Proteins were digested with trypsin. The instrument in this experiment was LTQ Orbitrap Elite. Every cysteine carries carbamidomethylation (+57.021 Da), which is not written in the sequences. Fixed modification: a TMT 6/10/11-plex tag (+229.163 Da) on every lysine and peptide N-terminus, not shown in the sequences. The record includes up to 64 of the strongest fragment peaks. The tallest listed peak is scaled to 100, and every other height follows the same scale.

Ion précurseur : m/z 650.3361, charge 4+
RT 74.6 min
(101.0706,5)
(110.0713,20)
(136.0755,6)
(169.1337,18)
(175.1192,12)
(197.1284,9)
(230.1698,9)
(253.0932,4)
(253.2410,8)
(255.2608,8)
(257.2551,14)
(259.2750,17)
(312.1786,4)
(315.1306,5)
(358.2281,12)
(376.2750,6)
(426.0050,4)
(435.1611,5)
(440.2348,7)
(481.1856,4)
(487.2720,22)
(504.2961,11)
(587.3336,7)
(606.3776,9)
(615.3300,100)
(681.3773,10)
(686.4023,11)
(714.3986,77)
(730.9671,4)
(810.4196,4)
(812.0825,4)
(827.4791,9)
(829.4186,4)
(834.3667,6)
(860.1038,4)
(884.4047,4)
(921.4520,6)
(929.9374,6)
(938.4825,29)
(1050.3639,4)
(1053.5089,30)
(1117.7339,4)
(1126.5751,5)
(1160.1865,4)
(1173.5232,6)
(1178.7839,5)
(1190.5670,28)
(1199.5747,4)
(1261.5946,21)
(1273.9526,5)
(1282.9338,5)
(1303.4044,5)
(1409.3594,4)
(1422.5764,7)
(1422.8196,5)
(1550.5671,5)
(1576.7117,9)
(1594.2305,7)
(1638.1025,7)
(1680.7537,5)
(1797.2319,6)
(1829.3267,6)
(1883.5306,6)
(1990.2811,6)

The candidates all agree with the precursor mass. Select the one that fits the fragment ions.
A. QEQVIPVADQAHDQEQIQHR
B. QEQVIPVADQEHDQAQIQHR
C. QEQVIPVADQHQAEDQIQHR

(A)
For the b and y ions, the match counts are 14 for A, 10 for B and 10 for C.

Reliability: 99%
Identified fragments: 175.1192 is y1+, 312.1786 is y2+, 440.2348 is y3+, 681.3773 is y5+, 810.4196 is y6+, 938.4825 is y7+, 1053.5089 is y8+, 1190.5670 is y9+, 1261.5946 is y10+, 358.2281 is b1+, 487.2720 is b2+, 615.3300 is b3+, 714.3986 is b4+, 827.4791 is b5+, 921.4520 is y7-NH3+, 1173.5232 is y9-NH3+, 587.3336 is a3+, 686.4023 is a4+, 169.1337 is internal-PV-CO, 197.1284 is internal-PV, 253.0932 is internal-HD, 315.1306 is internal-ADQ, 101.0706 is Q immonium, 110.0713 is H immonium, 230.1698 is cleaved tag